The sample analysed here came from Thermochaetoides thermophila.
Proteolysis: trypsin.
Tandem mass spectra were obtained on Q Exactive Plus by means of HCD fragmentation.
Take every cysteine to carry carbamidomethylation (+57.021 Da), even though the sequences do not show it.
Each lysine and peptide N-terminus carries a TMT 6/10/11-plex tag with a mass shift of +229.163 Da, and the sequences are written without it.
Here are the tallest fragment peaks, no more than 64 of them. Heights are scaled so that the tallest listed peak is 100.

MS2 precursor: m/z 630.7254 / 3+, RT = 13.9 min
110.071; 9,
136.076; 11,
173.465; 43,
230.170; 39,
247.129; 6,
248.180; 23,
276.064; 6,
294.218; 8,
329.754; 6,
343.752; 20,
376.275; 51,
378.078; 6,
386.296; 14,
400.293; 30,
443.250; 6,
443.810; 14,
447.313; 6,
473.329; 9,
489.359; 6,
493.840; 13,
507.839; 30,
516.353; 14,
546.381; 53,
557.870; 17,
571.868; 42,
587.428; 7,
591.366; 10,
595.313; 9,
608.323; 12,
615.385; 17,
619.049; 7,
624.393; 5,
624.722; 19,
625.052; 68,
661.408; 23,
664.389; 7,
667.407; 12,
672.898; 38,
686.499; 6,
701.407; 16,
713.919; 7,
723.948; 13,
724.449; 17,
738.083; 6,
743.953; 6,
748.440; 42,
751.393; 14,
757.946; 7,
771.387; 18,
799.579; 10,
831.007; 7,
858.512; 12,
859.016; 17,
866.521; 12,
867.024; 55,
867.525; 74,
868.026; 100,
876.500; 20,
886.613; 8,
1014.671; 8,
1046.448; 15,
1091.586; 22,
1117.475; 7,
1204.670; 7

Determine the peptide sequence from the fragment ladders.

With m/z 630.7254 and charge 3+, the precursor has a neutral mass of 1889.154 Da.

We read the y series from the C-terminus, starting from water plus a proton (19.018):
y1 376.275: +357.257 = K(+229.16)
y2 489.359: +113.084 = L/I
y3 546.381: +57.022 = G
y4 661.408: +115.027 = D
y5 748.440: +87.032 = S
y6 876.500: +128.060 = Q
y8 1091.586: +215.086 = a gap that fits N + T, or Q + S (order open)
y9 1204.670: +113.084 = L/I
From: last y ion; to: whole peptide (MH+); difference: 685.49 = a gap that fits K(+229.16) + V, after taking off the terminal +229.16 (order open)

The b ions, taken from the N-terminus, build up from a proton (1.007):
b1 587.428: +586.421 = K(+229.16) with the terminal +229.16
b2 686.499: +99.071 = V
b3 799.579: +113.080 = L/I
b4 886.613: +87.034 = S
b5 1014.671: +128.058 = Q

The spectrum is assigned to KVISQQSDGIK, calculated mass 1889.155 Da. The steps do not tell L from I, so the letters chosen there are not shown by the ladders.

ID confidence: 0.99
Identified fragments: 625.052 = precursor-NH3+++, 546.381 = y3, 376.275 = y1, 748.440 = y5, 571.868 = b6++, 230.170 = intact tag, 672.898 = b8++, 400.293 = b3++, 507.839 = b5++, 661.408 = y4, 1091.586 = y8, 876.500 = y6, 343.752 = b2++, 624.722 = precursor-H2O+++, 615.385 = b7++, 701.407 = b9++, 443.810 = b4++, 799.579 = b3, 1014.671 = b5, 294.218 = b1++, 886.613 = b4, 757.946 = b10++, 587.428 = b1, 1204.670 = y9, 664.389 = b8-NH3++, 686.499 = b2, 489.359 = y2